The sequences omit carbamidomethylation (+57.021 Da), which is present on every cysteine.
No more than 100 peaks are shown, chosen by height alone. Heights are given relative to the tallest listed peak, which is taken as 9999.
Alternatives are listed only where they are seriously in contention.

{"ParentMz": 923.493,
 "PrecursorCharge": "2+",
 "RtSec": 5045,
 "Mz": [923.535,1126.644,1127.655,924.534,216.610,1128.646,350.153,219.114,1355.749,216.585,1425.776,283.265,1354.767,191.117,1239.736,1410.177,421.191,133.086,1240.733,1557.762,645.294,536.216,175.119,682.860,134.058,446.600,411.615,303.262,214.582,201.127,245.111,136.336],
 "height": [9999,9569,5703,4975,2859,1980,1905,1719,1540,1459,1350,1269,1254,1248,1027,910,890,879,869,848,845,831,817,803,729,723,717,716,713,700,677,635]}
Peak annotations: 175.12 y1 | 1126.64 y10 | 1239.74 y11 | 1354.77 y12 | 1425.78 y13 | 219.11 b2 | 350.15 b3 | 421.19 b4 | 191.12 a2 | 1127.66 y10 13C | 1240.73 y11 13C
Rank 1: AFMAADLPGELISLLER (strong)
Modified residues: none
Elemental formula: C83H136N20O25S
Cleavages seen: 7 of 16
Protein match: Clathrin heavy chain (CAUS1442_LOCUS6088, A0A7R9WU44)
Taxon: Craspedostauros australis
Stretches of unproven order: A1-F2, P8-E16

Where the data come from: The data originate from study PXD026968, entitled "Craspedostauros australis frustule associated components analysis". Taxon: Craspedostauros australis. Urea/DTT frustule extract or anion-exchange purified FACs run on 6% SDS-PAGE, bands or gel pieces excised, in-gel trypsin digest; nanoLC C18 (30 or 90 min gradient) on Q Exactive HF, DDA. The sample: material: frustule (cell wall) extract. Digestion was done with trypsin. The instrument was Q Exactive HF.